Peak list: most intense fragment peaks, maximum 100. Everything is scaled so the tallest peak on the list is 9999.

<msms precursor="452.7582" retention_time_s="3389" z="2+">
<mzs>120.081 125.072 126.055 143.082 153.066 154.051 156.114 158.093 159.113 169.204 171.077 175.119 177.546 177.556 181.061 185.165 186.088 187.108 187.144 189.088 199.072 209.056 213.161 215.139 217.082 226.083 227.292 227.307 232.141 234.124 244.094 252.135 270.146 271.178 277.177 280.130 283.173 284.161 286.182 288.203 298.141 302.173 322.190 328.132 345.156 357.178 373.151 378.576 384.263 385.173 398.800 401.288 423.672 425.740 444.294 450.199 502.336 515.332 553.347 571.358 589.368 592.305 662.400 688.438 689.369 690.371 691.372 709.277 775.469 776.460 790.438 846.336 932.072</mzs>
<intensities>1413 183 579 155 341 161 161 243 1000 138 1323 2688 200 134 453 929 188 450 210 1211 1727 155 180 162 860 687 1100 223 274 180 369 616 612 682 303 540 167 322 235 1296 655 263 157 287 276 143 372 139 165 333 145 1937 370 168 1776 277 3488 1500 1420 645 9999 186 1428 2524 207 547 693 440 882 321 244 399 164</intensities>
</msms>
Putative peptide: ESVSTLLR
ID confidence: firm, 99%
PTMs: none | Elemental formula: C38H69N11O14 | Monoisotopic mass: 903.5025 Da | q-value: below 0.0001 | Order not fixed by the main ion series: none
Matched peaks: y1 = 175.119, y2 = 288.203, y3 = 401.288, y4 = 502.336, y5 = 589.368, y6 = 688.438, y7 = 775.469, b2 = 217.082, y1-NH3 = 158.093, y2-NH3 = 271.178, y3-NH3 = 384.263, y5-H2O = 571.358, y5-H2O 2+ = 286.182, b2-H2O = 199.072, b3-H2O = 298.141, b4-H2O = 385.173, a2 = 189.088, internal SV-CO = 159.113, internal SV = 187.108, internal TL-CO = 187.144, internal TL = 215.139, internal STL-H2O = 284.161, internal STL = 302.173

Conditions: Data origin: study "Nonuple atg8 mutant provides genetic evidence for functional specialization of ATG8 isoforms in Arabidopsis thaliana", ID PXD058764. The analysed material came from Arabidopsis thaliana. Sample conditions: strain: Col-0; material: seedlings, 7-day-old; extract: streptavidin pull-down of biotinylated proteins, on-bead trypsin digest. Cleavage enzyme: trypsin. MS instrument: Orbitrap Exploris 480 | fragmentation: HCD.